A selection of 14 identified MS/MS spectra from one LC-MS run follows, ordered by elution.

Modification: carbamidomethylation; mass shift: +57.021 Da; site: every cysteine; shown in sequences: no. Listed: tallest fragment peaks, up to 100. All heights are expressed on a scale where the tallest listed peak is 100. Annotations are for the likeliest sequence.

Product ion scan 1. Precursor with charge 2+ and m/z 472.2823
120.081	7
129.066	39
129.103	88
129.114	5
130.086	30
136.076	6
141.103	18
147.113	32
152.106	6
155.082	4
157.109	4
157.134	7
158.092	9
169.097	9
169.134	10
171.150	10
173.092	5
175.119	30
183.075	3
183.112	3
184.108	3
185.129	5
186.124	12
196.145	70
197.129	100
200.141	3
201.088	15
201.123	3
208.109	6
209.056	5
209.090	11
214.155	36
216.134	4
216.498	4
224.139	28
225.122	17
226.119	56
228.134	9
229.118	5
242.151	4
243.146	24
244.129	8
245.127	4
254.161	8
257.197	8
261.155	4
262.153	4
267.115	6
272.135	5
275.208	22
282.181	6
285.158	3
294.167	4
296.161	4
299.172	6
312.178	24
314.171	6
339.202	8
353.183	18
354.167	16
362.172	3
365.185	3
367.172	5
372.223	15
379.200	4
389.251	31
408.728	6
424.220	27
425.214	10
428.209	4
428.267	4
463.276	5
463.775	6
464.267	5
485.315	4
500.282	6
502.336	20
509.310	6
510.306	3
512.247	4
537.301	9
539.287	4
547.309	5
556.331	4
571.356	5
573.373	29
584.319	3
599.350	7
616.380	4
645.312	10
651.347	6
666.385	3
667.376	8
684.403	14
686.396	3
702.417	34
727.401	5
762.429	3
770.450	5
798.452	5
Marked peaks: y1 147.113 | y2 275.208 | y3 389.251 | y4 502.336 | y5 573.373 | y6 702.417 | b2 242.151 | y1-18 129.103 | y1-17 130.086 | y2-18 257.197 | y3-17 372.223 | y6-18 684.403 | b2-18 224.139 | b2-17 225.122 | b3-18 353.183 | b3-17 354.167 | b4-18 424.220 | b5-18 537.301 | b6-18 651.347 | a2 214.155 | precursor-18^2 463.276 | int IEA-18 296.161 | int ALN 299.172 | int IEA 314.171
Peptide call: QIEALNKK (confidence 99%)
Modified residues: none
Chemical formula: C41H74N12O13
Calculated monoisotopic mass: 942.5498 Da
Backbone bonds with an ion: 6 of 7
Protein: Aconitate hydratase B (acnB, B4F0Y3)
Taxon: Proteus mirabilis

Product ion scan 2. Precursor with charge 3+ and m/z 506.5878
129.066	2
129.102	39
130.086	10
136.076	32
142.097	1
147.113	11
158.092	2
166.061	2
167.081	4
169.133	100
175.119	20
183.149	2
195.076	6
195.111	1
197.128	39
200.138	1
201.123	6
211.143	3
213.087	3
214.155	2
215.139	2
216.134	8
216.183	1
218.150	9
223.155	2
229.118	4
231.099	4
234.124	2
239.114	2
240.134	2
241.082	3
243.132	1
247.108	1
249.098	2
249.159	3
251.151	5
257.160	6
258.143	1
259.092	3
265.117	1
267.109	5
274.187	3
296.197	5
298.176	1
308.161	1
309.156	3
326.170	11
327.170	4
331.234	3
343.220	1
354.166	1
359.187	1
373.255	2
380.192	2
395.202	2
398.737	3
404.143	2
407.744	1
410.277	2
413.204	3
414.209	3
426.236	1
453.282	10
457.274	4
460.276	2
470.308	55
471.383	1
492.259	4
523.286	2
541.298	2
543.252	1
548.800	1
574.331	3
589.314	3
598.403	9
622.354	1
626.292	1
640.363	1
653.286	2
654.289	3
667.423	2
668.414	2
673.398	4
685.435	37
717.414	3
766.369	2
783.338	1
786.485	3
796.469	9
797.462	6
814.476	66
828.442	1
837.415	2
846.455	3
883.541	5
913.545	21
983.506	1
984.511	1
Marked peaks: y1 147.113 | y2 218.150 | y3 331.234 | y4 460.276 | y5 589.314 | y6 717.414 | y7 846.455 | y8 983.506 | y8^2 492.259 | y9^2 548.800 | b2 259.092 | y1-18 129.102 | y1-17 130.086 | y2-18 200.138 | y2-17 201.123 | y7-18 828.442 | b2-18 241.082 | b3-18 404.143 | b5-18 654.289 | b6-18 783.338 | a2 231.099 | imm(Y) 136.076 | y8+i 984.511
Peptide call: EEYLHEKEELAK (confidence 99%)
Modified residues: none
Chemical formula: C67H104N16O24
Calculated monoisotopic mass: 1516.7409 Da
Backbone bonds with an ion: 10 of 11
Protein: Phosphoenolpyruvate-protein phosphotransferase (ptsI, B4EZR7)
Taxon: Proteus mirabilis

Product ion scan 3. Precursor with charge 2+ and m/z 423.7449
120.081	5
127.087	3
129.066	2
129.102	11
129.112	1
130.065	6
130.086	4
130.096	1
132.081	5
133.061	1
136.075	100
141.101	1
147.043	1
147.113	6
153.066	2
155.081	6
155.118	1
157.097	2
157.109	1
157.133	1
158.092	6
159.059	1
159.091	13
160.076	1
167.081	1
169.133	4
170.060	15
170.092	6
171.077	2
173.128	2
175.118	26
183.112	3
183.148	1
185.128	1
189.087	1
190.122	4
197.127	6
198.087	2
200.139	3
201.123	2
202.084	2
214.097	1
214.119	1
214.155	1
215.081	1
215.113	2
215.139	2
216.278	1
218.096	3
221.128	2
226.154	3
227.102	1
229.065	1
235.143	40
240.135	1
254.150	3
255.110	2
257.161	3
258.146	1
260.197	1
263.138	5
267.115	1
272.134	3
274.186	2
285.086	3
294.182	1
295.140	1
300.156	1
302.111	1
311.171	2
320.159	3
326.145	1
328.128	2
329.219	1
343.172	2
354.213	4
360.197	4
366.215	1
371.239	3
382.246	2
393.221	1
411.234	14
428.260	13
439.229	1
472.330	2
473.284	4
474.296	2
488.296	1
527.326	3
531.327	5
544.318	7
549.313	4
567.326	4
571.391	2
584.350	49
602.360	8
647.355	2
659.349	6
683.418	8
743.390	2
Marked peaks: y1 175.118 | y2 274.186 | y3 371.239 | y4 428.260 | y5 527.326 | y6 584.350 | y7 683.418 | b2 263.138 | b3 320.159 | y1-18 157.109 | y1-17 158.092 | y2-17 257.161 | y3-17 354.213 | y4-17 411.234 | y6-17 567.326 | a2 235.143 | int GP-28 127.087 | int VG-28 129.102 | int GP 155.081 | int VG 157.097 | int PV-28 169.133 | int PV 197.127 | int GVG 214.119 | int VGP 254.150 | int GVGP 311.171 | imm(R) 129.112 | imm(Y) 136.075
Peptide call: YVGVGPVR (confidence 99%)
Modified residues: none
Chemical formula: C39H63N11O10
Calculated monoisotopic mass: 845.4759 Da
Backbone bonds with an ion: 7 of 7
Likely interfering peptide: WDAIANR, 2+, precursor 423.22. Ions: b2 302.111 | y3 360.197 | y4 473.284 | y5 544.318 | y6 659.349

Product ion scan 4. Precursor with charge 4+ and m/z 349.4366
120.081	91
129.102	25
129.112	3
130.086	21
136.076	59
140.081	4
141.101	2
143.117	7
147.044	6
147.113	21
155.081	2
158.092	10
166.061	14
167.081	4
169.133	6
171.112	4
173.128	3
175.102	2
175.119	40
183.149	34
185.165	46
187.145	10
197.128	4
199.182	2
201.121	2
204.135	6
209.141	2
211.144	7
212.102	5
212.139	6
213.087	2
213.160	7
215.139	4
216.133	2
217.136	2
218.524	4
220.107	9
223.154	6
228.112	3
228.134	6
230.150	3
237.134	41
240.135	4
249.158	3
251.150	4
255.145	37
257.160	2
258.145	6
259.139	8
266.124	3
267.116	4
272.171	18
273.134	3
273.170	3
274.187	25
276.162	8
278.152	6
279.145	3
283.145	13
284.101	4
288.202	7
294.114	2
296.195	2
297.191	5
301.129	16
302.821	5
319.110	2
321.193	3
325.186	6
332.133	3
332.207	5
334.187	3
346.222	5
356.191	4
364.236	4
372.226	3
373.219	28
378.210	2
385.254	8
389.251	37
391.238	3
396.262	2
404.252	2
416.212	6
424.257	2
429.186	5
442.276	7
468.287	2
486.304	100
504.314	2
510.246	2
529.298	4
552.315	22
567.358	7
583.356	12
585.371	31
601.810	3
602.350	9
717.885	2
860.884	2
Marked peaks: y1 147.113 | y2 278.152 | y3 391.238 | y4 504.314 | y5^2 321.193 | b2 301.129 | b3 429.186 | y1-18 129.102 | y1-17 130.086 | a2 273.134 | imm(Y) 136.076
Peptide call: YHQEPVHILMK (confidence 90%)
Modified residues: none
Chemical formula: C64H99N17O16S
Calculated monoisotopic mass: 1393.7176 Da
Backbone bonds with an ion: 7 of 10
Protein: Phosphoribosylformylglycinamidine synthase (purL, B4EZW3)
Taxon: Proteus mirabilis

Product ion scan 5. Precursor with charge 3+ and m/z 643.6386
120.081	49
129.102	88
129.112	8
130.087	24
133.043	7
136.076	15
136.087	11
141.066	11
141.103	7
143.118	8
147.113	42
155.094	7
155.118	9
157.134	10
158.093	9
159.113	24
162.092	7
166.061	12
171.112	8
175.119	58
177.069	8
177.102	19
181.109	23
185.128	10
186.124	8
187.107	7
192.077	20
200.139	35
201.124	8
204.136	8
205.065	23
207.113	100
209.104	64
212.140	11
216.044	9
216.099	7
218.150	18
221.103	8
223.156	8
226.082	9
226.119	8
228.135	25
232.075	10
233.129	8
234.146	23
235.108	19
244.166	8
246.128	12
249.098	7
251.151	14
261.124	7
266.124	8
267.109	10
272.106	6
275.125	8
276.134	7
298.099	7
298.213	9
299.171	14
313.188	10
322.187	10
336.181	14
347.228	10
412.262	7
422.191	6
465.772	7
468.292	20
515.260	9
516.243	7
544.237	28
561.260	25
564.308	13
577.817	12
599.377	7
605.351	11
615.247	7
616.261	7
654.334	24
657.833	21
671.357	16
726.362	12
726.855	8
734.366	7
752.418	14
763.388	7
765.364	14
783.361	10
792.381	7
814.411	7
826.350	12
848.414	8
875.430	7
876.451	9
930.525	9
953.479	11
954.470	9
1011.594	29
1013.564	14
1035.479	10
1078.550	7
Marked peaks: y1 175.119 | y5 671.357 | y5^2 336.181 | y10^2 577.817 | y11^2 657.833 | y12^2 726.362 | b2 235.108 | b5 615.247 | y1-17 158.093 | y5-17 654.334 | y8-17 953.479 | a2 207.113 | imm(F) 120.081 | imm(R) 129.112 | imm(C(cam)) 133.043
Peptide call: SFNEHCAIGIEPNRER (confidence 90%)
Modified residues: only the fixed ones
Chemical formula: C80H125N27O27S
Calculated monoisotopic mass: 1927.8959 Da
Backbone bonds with an ion: 6 of 15
Protein: Fumarate hydratase class II (fumC, B4EVY7)
Taxon: Proteus mirabilis

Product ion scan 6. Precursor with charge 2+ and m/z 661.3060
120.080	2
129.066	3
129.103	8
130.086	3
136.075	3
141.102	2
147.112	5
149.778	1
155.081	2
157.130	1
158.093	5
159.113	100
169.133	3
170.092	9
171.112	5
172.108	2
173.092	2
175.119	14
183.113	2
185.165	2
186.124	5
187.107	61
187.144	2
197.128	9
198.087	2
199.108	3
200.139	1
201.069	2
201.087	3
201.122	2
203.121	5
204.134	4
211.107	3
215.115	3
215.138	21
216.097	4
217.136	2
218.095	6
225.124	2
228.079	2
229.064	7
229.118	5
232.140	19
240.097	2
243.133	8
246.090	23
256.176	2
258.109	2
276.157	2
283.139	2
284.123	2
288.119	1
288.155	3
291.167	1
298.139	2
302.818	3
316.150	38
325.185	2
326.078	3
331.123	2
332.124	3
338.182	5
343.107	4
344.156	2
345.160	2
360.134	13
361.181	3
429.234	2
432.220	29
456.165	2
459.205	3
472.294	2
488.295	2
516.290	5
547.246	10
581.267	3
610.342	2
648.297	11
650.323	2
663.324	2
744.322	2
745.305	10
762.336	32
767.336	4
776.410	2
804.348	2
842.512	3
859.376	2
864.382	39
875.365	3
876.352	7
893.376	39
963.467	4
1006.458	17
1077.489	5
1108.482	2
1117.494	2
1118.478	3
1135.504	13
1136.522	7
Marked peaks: y1 175.119 | y2 232.140 | y3 361.181 | y4 432.220 | y5 547.246 | y6 648.297 | y7 762.336 | y8 893.376 | y9 1006.458 | y10 1135.504 | b2 187.107 | b3 316.150 | b4 429.234 | y1-17 158.093 | y2-17 215.115 | y3-17 344.156 | y7-18 744.322 | y7-17 745.305 | y8-18 875.365 | y8-17 876.352 | y10-18 1117.494 | y10-17 1118.478 | b3-18 298.139 | a2 159.113 | a3 288.155 | int AE-28 173.092 | int NT-18 198.087 | int AE 201.087 | int VE-28 201.122 | int VE-18 211.107 | int EI-28 215.138 | int NT 216.097 | int MN-28 218.095 | int EI-18 225.124 | int VE 229.118 | int AEG-18 240.097 | int EI 243.133 | int MN 246.090 | int AEG 258.109 | int TDA 288.119 | int NTD 331.123
Peptide call: SVEIMNTDAEGR (confidence 99%)
Modified residues: none
Chemical formula: C52H88N16O22S
Calculated monoisotopic mass: 1320.5980 Da
Backbone bonds with an ion: 10 of 11
Protein: Peptidase B (pepB, B4EZU1)
Taxon: Proteus mirabilis

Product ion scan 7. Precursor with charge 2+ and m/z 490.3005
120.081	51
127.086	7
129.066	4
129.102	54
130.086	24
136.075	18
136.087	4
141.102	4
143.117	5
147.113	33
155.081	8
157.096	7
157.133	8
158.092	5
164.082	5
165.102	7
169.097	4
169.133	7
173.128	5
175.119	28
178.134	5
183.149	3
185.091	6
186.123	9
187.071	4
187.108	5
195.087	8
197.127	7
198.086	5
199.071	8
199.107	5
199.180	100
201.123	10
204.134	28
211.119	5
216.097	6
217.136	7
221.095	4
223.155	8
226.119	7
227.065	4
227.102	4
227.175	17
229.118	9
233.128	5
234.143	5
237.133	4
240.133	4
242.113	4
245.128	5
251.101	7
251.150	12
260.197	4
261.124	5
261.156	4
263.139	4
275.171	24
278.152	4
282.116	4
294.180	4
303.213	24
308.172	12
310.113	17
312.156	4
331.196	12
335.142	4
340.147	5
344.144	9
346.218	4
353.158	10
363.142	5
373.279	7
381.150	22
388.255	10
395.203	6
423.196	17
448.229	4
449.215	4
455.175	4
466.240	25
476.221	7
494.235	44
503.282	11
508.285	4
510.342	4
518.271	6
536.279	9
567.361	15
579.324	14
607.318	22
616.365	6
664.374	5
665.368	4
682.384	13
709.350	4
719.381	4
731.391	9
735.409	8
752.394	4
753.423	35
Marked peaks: y1 147.113 | y2 260.197 | y3 388.255 | y4 503.282 | y5 616.365 | b2 251.150 | y1-18 129.102 | y1-17 130.086 | a2 223.155
Peptide call: LHLIDQLK (confidence 90%)
Modified residues: none
Chemical formula: C45H78N12O12
Calculated monoisotopic mass: 978.5862 Da
Backbone bonds with an ion: 6 of 7
Protein: Oxidant-induced cell-cycle arrest protein 5 (CAALFM_C305510WA, A0A1D8PK81)
Taxon: Candida albicans

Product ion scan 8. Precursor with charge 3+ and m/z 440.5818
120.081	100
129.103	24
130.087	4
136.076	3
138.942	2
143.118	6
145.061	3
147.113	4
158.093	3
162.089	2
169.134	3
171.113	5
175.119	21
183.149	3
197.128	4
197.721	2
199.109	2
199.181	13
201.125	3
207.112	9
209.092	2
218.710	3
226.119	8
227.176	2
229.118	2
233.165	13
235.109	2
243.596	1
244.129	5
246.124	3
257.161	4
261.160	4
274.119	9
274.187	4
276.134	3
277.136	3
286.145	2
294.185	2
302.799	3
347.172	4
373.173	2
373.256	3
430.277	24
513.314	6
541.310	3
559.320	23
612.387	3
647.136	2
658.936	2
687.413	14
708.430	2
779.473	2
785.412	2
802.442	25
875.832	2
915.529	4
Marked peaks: y1 175.119 | y2 274.187 | y3 373.256 | y4 430.277 | y5 559.320 | y6 687.413 | y7 802.442 | y8 915.529 | b2 145.061 | y1-17 158.093 | y2-17 257.161 | y5-18 541.310 | y7-17 785.412 | b3-18 274.119 | int LI-28 199.181 | int ID-28 201.125 | int SF-28 207.112 | int LI 227.176 | int ID 229.118 | int FL-28 233.165 | int SF 235.109 | int DK 244.129 | int FL 261.160 | int DKE 373.173 | imm(F) 120.081
Peptide call: GSFLIDKEGVVR (confidence 99%)
Modified residues: none
Chemical formula: C59H98N16O18
Calculated monoisotopic mass: 1318.7245 Da
Backbone bonds with an ion: 9 of 11
Protein: Thioredoxin peroxidase (ahpC, B4EU10)
Taxon: Proteus mirabilis

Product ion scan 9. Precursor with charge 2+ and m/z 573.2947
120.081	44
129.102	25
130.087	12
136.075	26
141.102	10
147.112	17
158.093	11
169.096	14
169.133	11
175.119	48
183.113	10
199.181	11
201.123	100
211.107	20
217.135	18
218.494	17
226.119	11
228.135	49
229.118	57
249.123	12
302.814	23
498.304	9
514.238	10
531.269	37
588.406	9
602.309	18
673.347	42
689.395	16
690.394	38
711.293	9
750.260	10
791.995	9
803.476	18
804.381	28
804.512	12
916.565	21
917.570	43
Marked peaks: y1 175.119 | y5 531.269 | y6 602.309 | y7 673.347 | y8 804.381 | b2 229.118 | y1-17 158.093 | y5-17 514.238 | b2-18 211.107 | a2 201.123 | int AP-28 141.102 | int AP 169.096 | int PAG 226.119
Peptide call: DLLMAAPAGMR (confidence 99%)
Modified residues: none
Chemical formula: C48H84N14O14S2
Calculated monoisotopic mass: 1144.5733 Da
Backbone bonds with an ion: 6 of 10
Protein: Transcription accessory protein (tex, B4EZJ1)
Taxon: Proteus mirabilis

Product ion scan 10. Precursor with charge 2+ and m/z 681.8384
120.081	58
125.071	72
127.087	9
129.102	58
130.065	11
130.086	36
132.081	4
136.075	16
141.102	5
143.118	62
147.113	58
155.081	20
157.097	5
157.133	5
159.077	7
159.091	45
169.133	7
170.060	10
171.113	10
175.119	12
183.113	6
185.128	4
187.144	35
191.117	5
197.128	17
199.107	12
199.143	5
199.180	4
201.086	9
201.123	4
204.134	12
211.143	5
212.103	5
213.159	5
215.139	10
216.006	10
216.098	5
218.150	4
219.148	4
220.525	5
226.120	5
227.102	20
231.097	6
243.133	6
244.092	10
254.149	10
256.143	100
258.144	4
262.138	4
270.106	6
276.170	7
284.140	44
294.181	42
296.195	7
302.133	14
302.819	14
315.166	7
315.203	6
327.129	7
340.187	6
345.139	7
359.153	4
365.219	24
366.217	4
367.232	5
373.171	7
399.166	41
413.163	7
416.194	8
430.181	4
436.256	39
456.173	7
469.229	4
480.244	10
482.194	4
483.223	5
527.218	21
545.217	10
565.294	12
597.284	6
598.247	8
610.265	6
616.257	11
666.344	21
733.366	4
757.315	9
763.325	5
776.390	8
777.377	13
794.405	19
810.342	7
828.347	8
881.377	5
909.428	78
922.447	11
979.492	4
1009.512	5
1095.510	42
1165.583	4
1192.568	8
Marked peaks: y1 147.113 | y2 294.181 | y3 365.219 | y4 436.256 | y5 565.294 | y6 666.344 | y7 794.405 | y8 909.428 | y9 1095.510 | y10 1192.568 | b2 171.113 | y1-18 129.102 | y1-17 130.086 | y2-18 276.170 | y7-18 776.390 | y7-17 777.377 | a2 143.118 | int TEA 302.133 | int DQT-18 327.129 | int DQT 345.139 | int QTE 359.153 | int TEAA 373.171 | int PWD 399.166 | int PWDQTE 757.315 | imm(F) 120.081 | imm(W) 159.091
Peptide call: GLPWDQTEAAFK (confidence 99%)
Modified residues: none
Chemical formula: C63H91N15O19
Calculated monoisotopic mass: 1361.6616 Da
Backbone bonds with an ion: 10 of 11
Protein: Nickel/di-oligopepetide ABC transporter, substrate-binding protein (yntA, B4EXB5)
Taxon: Proteus mirabilis

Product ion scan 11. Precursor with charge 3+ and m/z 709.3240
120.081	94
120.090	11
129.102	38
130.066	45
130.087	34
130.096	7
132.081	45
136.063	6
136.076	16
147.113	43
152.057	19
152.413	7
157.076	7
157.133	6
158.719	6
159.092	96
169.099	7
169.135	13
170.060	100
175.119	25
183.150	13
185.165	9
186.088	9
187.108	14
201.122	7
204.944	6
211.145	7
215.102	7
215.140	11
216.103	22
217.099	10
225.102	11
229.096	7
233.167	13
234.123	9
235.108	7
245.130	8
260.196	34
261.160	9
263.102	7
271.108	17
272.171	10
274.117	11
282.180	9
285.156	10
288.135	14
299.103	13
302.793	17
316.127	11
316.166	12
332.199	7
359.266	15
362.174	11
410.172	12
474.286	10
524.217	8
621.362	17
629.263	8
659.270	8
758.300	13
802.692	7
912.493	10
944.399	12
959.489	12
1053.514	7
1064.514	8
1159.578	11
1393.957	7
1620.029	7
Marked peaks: y1 147.113 | y2 260.196 | y3 359.266 | y4 474.286 | y5 621.362 | b2 316.127 | b7 944.399 | y1-18 129.102 | y1-17 130.087 | a2 288.135 | int FDV 362.174 | int FFD 410.172 | int NFFD 524.217 | imm(F) 120.081 | imm(W) 159.092
Peptide call: WEQNRDDEGNNFFDVLK (confidence 90%)
Modified residues: none
Chemical formula: C93H132N26O32
Calculated monoisotopic mass: 2124.9501 Da
Backbone bonds with an ion: 7 of 16
Protein: Amidohydrolase/metallopeptidase (PMI0287, B4EUM2)
Taxon: Proteus mirabilis

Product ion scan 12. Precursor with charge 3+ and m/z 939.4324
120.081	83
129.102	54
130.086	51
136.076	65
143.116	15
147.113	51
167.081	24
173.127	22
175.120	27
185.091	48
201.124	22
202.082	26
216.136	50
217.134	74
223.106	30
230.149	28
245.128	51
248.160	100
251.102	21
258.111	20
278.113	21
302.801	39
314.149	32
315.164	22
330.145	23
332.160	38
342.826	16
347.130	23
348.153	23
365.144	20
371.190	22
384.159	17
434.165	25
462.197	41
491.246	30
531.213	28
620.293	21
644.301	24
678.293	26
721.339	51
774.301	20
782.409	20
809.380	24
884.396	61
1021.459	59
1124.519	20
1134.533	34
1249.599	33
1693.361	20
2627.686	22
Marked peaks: y1 147.113 | y2 248.160 | y4 491.246 | y5 620.293 | y6 721.339 | y7 884.396 | y8 1021.459 | y9 1134.533 | b2 245.128 | b3 332.160 | b7 809.380 | y1-18 129.102 | y1-17 130.086 | y2-18 230.149 | b3-18 314.149 | b6-18 678.293 | a2 217.134 | int PS-18 167.081 | int SI-28 173.127 | int PS 185.091 | int SI 201.124 | int NS 202.082 | int SY-28 223.106 | int SY 251.102 | int YN 278.113 | int NSI 315.164 | int PSY-18 330.145 | int PSY 348.153 | int SYN 365.144 | int PSYN 462.197 | imm(F) 120.081 | imm(Y) 136.076
Peptide call: FPSYNSIVGSGENGCILHYTENETK (confidence 90%)
Modified residues: only the fixed ones
Chemical formula: C122H182N32O43S
Calculated monoisotopic mass: 2815.2759 Da
Backbone bonds with an ion: 11 of 24
Protein: Xaa-Pro aminopeptidase (pepP, B4F0P2)
Taxon: Proteus mirabilis

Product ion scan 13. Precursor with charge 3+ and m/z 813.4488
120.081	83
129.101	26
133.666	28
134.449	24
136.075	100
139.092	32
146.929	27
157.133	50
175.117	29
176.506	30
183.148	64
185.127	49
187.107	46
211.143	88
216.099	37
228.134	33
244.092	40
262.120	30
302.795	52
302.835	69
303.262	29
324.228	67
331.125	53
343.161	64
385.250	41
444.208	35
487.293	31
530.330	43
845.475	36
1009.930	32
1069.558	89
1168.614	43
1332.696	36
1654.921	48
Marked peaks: y1 175.117 | y4 530.330 | y7 845.475 | y9 1069.558 | y10 1168.614 | y14 1654.921 | b4 444.208 | int IPI 324.228 | int SQD 331.125 | int QDV 343.161 | int PILY 487.293 | imm(Y) 136.075
Peptide call: LSQDVQIPILYVSHSLDEIIR (confidence 90%)
Modified residues: none
Chemical formula: C110H180N28O34
Calculated monoisotopic mass: 2437.3217 Da
Backbone bonds with an ion: 7 of 20
Protein: Molybdenum ABC transporter, ATP-binding protein (modC, B4EST9)
Taxon: Proteus mirabilis

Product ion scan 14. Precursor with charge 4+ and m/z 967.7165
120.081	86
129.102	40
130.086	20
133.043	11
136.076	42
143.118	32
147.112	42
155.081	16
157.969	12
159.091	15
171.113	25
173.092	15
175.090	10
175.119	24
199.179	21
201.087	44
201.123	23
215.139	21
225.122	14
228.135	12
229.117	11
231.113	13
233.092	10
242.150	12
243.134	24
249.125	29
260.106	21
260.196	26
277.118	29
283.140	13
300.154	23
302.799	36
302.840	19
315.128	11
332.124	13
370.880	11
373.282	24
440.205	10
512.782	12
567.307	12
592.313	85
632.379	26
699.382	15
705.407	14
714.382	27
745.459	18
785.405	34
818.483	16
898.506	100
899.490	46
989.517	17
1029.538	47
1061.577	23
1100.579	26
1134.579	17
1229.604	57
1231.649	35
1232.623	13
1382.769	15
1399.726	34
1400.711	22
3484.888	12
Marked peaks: y1 147.112 | y2 260.196 | y3 373.282 | y5 632.379 | y6 745.459 | y8 989.517 | b2 215.139 | b6 714.382 | b7 785.405 | b8 898.506 | b9 1029.538 | b10 1100.579 | b11 1229.604 | b13 1399.726 | y1-18 129.102 | y1-17 130.086 | int IDA 300.154 | int MAE 332.124 | imm(F) 120.081
Peptide call: TLDRIDALMAELGIEFEEDDDEEKTEDIMQLLK (confidence 90%)
Modified residues: none
Chemical formula: C165H267N39O63S2
Calculated monoisotopic mass: 3866.8329 Da
Backbone bonds with an ion: 14 of 32
Protein: Der GTPase-activating protein YihI (yihI, B4EZM0)
Taxon: Proteus mirabilis

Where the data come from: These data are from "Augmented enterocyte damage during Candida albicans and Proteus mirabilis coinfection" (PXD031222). Species listed for the study: Candida albicans and Proteus mirabilis HI4320. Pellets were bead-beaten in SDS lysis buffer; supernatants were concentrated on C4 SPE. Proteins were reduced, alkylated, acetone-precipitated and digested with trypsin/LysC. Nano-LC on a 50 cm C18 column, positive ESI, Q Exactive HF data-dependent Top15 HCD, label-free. Sample details: strain: HI4320; medium: KBM cell culture medium; treatment: none (unconditioned medium); time: 5 h. The digest was prepared with trypsin. The measurements were made on Q Exactive HF.